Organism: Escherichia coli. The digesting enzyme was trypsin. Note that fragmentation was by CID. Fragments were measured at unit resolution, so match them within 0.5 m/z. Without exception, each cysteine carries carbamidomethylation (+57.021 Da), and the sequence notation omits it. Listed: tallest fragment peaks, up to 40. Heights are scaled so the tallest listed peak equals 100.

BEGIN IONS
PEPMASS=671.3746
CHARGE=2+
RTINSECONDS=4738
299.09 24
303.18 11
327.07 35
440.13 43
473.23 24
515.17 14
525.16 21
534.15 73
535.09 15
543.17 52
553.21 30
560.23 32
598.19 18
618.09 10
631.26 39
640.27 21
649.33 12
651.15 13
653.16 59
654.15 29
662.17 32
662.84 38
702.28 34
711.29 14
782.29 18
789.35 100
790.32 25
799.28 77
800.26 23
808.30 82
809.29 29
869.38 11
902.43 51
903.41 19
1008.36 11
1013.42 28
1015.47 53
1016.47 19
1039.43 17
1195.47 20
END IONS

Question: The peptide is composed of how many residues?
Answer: Number of residues: 13.

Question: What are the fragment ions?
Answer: [(299.09, "a2"), (303.18, "y3"), (327.07, "b2"), (440.13, "b3"), (473.23, "y5"), (525.16, "a4"), (553.21, "b4"), (560.23, "y6"), (631.26, "y7"), (640.27, "b5"), (662.17, "parent-H2O 2+"), (702.28, "y8"), (711.29, "b6"), (782.29, "b7"), (789.35, "y9"), (790.32, "y9 isotope"), (869.38, "b8"), (902.43, "y10"), (903.41, "y10 isotope"), (1015.47, "y11"), (1016.47, "y11 isotope"), (1039.43, "b10"), (1195.47, "b12")]

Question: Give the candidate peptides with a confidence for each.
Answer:
1) YYLISAASGLGVK (confidence 99%)

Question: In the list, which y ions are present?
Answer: y3, y5, y6, y7, y8, y9, y10 and y11.